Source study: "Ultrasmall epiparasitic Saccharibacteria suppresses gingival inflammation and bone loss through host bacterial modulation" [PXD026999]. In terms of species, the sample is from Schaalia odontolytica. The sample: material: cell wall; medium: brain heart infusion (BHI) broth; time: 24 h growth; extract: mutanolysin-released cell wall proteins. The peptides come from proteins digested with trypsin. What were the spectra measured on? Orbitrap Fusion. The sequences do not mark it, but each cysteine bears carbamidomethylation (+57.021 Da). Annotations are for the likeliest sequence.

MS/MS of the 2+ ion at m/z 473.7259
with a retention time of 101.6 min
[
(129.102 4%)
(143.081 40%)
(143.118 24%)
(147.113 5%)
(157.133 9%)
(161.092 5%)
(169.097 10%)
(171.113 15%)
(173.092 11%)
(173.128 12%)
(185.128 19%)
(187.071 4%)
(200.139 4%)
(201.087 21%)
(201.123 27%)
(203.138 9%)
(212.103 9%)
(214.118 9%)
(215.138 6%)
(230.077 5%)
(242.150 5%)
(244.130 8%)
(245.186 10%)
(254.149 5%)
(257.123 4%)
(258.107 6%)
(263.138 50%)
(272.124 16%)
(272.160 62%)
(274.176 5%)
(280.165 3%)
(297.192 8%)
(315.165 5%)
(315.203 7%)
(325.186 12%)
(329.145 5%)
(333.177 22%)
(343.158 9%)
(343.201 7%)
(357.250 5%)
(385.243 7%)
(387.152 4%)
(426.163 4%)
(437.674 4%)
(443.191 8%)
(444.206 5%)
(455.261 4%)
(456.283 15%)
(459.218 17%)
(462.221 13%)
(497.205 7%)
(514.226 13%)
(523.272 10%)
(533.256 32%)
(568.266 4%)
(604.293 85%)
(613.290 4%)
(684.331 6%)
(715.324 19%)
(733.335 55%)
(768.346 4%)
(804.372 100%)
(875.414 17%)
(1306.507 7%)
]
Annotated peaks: y1 +K at 147.11; y3 +AD at 333.18; y4 +E at 462.22; y5 +A at 533.26; y6 +A at 604.29; y7 +E at 733.34; y8 +A at 804.37; y9 +A at 875.41; b2 +AA at 143.08; b3 +A at 214.12; b4 +E at 343.16; y1-H2O at 129.10; y2-H2O at 244.13; y3-H2O at 315.17; y4-H2O at 444.21; y7-H2O at 715.32; internal AE-CO at 173.09; internal AD at 187.07; internal AE at 201.09; internal AAE at 272.12; internal AEAD at 387.15
Likeliest peptide: AAAEAAEADK
How sure: high
PTMs: none
Chemical formula: C38H63N11O17
Intensity explained: 51%
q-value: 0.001
Protein match: Small ribosomal subunit protein uS5 (rpsE, A0A2I1I1L9)
Precursor neutral mass: 945.437 Da